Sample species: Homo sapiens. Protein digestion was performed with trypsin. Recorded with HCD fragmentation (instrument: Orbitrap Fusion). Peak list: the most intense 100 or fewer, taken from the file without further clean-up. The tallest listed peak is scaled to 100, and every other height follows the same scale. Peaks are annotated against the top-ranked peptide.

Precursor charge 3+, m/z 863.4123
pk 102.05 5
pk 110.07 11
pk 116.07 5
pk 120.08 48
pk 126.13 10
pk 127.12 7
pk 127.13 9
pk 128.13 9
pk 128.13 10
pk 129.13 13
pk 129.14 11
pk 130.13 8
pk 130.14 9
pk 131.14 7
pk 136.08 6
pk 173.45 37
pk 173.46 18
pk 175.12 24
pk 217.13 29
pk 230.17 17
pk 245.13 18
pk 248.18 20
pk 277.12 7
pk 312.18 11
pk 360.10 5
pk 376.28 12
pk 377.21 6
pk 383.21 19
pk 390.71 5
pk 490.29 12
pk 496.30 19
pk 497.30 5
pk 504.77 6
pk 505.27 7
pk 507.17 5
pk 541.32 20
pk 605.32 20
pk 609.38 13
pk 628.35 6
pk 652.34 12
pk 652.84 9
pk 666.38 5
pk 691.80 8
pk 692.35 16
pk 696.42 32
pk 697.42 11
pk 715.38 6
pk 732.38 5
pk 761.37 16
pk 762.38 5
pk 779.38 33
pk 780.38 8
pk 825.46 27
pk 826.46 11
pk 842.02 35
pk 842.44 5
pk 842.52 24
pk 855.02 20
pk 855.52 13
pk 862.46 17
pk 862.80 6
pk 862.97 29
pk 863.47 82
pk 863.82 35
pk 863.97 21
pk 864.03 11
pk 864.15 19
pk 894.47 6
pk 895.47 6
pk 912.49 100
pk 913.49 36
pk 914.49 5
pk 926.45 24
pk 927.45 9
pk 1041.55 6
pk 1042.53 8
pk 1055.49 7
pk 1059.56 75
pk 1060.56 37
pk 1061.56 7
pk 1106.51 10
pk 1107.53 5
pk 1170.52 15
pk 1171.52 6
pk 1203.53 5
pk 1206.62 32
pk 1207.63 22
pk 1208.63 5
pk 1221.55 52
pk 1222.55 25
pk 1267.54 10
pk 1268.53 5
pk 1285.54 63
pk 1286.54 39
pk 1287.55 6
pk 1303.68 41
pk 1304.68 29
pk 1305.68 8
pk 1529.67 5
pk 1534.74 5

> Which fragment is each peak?
175.12 = y1 +R; 312.18 = y2 +H; 383.21 = y3 +A; 496.30 = y4 +L; 609.38 = y5 +I; 696.42 = y6 +S; 825.46 = y7 +E; 912.49 = y8 +S; 1059.56 = y9 +F; 1206.62 = y10 +F; 1303.68 = y11 +P; 652.34 = y11 2+; 1106.51 = y19 2+; 377.21 = b1 +(tmt)-M(ox); 490.29 = b2 +L; 605.32 = b3 +N(deam); 692.35 = b4 +S; 779.38 = b5 +S; 926.45 = b6 +F; 1055.49 = b7 +E; 1170.52 = b8 +D; 1285.54 = b9 +D; 1529.67 = b11 +PF; 894.47 = y8-H2O; 1041.55 = y9-H2O; 1042.53 = y9-NH3; 541.32 = b3-CH4SO; 628.35 = b4-CH4SO; 715.38 = b5-CH4SO; 761.37 = b5-H2O; 1221.55 = b9-CH4SO; 1267.54 = b9-H2O; 217.13 = PF-CO internal; 245.13 = PF internal; 277.12 = FE internal; 360.10 = EDD internal; 507.17 = FEDD internal; 102.05 = immonium E; 110.07 = immonium H; 120.08 = immonium F; 230.17 = tag ion; 126.13 = tag reporter; 127.12 = tag reporter; 127.13 = tag reporter; 128.13 = tag reporter; 128.13 = tag reporter; 129.13 = tag reporter; 129.14 = tag reporter; 130.13 = tag reporter; 130.14 = tag reporter; 131.14 = tag reporter; 497.30 = y4 isotope; 652.84 = y11 2+ isotope; 697.42 = y6 isotope; 762.38 = b5-H2O isotope; 780.38 = b5 isotope; 826.46 = y7 isotope; 895.47 = y8-H2O isotope; 913.49 = y8 isotope; 914.49 = y8 2nd isotope; 927.45 = b6 isotope; 1060.56 = y9 isotope; 1061.56 = y9 2nd isotope; 1171.52 = b8 isotope; 1207.63 = y10 isotope; 1208.63 = y10 2nd isotope; 1222.55 = b9-CH4SO isotope; 1268.53 = b9-H2O isotope; 1286.54 = b9 isotope; 1287.55 = b9 2nd isotope; 1304.68 = y11 isotope; 1305.68 = y11 2nd isotope

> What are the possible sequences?
- (tmt)-M(ox)LN(deam)SSFEDDPFFSESILAHR [0.99]

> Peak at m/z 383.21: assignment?
m/z 383.21 corresponds to y3, i.e. the last 3 residues (AHR), charge 1+.

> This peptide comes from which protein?
Myeloid leukemia factor 1 (MLF1, P58340), residues 4 to 23.